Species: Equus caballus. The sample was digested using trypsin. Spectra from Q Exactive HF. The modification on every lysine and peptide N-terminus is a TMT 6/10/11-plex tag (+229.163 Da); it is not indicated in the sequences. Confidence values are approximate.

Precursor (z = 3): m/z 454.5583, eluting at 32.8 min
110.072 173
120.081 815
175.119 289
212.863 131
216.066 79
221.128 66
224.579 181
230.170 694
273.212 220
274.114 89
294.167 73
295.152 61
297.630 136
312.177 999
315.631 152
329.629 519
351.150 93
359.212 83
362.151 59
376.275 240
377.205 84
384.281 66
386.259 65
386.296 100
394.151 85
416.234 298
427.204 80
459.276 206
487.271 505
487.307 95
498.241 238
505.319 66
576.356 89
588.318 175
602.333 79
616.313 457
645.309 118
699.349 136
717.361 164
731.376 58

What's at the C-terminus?
R, arginine.

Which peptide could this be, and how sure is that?
EGAETFADHR (0.99)

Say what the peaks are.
{"175.119": "y1 +R", "312.177": "y2 +H", "427.204": "y3 +D", "498.241": "y4 +A", "645.309": "y5 +F", "359.212": "b1 +E", "416.234": "b2 +G", "487.271": "b3 +A", "616.313": "b4 +E", "717.361": "b5 +T", "294.167": "y2-H2O", "295.152": "y2-NH3", "699.349": "b5-H2O", "459.276": "a3", "588.318": "a4", "110.072": "imm(H)", "120.081": "imm(F)", "230.170": "intact tag"}

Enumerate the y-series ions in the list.
y1, y2, y3, y4 and y5.

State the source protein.
Talin 1 (TLN1, A0A9L0T6A2), residues 2007 to 2016.

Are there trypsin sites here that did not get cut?
No.